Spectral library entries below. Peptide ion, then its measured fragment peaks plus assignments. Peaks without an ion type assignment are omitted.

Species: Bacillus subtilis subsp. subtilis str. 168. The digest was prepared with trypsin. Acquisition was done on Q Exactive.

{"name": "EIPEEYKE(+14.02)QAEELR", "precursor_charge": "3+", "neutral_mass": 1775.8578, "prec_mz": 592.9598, "peaks": [[1534.742,100,"y12"],[215.140,52,"a2"],[1437.692,23,"y11"],[888.443,22,"y7"],[227.103,21,"internal PE"],[199.108,18,"internal PE-CO"],[1016.539,18,"y8"],[288.204,17,"y2"],[1308.645,17,"y10"],[617.327,16,"y5"],[356.146,15,"internal PEE"],[1419.681,14,"y11-H2O"],[745.385,12,"y6"],[1290.634,12,"y10-H2O"],[1179.605,11,"y9"],[546.289,8,"y4"],[175.119,8,"y1"],[136.076,5,"Y immonium"],[292.165,5,"internal YK"],[519.212,5,"internal PEEY"],[243.135,5,"b2"],[417.248,4,"y3"],[102.056,4,"a1"],[728.360,3,"y6-NH3"],[225.124,3,"b2-H2O"],[435.723,2,"y7-H2O++"],[201.088,2,"internal AE"],[173.093,2,"internal AE-CO"],[759.364,2,"y12-NH3++"]]}
Match probability: 90%